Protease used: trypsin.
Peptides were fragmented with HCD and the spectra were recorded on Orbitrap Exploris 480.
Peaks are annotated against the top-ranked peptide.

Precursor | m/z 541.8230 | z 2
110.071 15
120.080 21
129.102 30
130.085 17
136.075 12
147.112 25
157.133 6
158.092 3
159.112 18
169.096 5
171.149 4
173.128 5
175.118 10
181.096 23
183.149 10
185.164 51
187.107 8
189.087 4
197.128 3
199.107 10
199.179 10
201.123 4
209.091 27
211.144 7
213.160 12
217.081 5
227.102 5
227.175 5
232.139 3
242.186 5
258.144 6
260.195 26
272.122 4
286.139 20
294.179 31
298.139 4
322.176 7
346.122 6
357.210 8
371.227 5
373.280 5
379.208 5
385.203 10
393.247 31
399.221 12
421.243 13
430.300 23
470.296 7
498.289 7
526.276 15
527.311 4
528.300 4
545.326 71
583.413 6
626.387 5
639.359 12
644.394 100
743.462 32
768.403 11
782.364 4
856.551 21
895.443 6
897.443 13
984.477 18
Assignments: {"y1": 147.11, "y2": 260.20, "y3": 373.28, "y4": 430.30, "y5": 545.33, "y6": 644.39, "y7": 743.46, "y8": 856.55, "b2": 227.10, "y1-H2O": 129.10, "y1-NH3": 130.09, "y2-H2O": 242.19, "y5-NH3": 528.30, "b2-H2O": 209.09, "b3-H2O": 322.18, "b4-H2O": 421.24, "a2": 199.11, "int. PL-CO": 183.15, "int. LV-CO": 185.16, "int. IL-CO": 199.18, "int. PL": 211.14, "int. LV": 213.16, "int. IL": 227.18, "int. VN(+0.98)G": 272.12, "int. N(+0.98)GI": 286.14, "int. VN(+0.98)GI": 385.20, "int. N(+0.98)GIL": 399.22}
Candidate: EPLVVN(+0.98)GILK 0.99
Explained intensity: 61% | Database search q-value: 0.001 | Observed mass: 1081.631 Da